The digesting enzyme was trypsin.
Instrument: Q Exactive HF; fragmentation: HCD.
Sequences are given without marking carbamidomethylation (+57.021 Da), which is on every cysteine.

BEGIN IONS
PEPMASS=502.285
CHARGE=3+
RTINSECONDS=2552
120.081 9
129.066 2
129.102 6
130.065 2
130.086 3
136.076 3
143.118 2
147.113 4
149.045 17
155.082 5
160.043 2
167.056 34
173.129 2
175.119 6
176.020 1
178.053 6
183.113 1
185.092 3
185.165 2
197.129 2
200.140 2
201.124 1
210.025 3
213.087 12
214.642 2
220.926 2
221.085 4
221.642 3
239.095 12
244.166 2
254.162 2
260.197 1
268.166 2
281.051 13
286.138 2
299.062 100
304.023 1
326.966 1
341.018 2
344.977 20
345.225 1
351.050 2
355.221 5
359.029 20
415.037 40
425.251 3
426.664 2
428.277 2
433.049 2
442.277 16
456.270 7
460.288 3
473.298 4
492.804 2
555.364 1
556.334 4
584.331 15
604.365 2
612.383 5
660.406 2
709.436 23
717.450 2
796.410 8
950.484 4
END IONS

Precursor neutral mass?
First m/z − 1.00728, then × 3: 1503.833 Da.

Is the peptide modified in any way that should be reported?
No, nothing to report.

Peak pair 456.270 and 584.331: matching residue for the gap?
Gap: 128.061 | Match: glutamine (Q) | Residue mass: 128.059

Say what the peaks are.
ion	m/z
y1+ +R	175.119
y3+ +GL	345.225
y4+ +P	442.277
y4++	221.642
y5+ +L	555.364
y6+ +G	612.383
y7+ +P	709.436
y7++	355.221
b3+ +RWL	456.270
b4+ +Q	584.331
b6+ +PD	796.410
b8+ +PG	950.484
y4-NH3+	425.251
a3+	428.277
a4+	556.334
int(PGL)	268.166

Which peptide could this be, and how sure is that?
RWLQPDPGLPGLR, probability 99%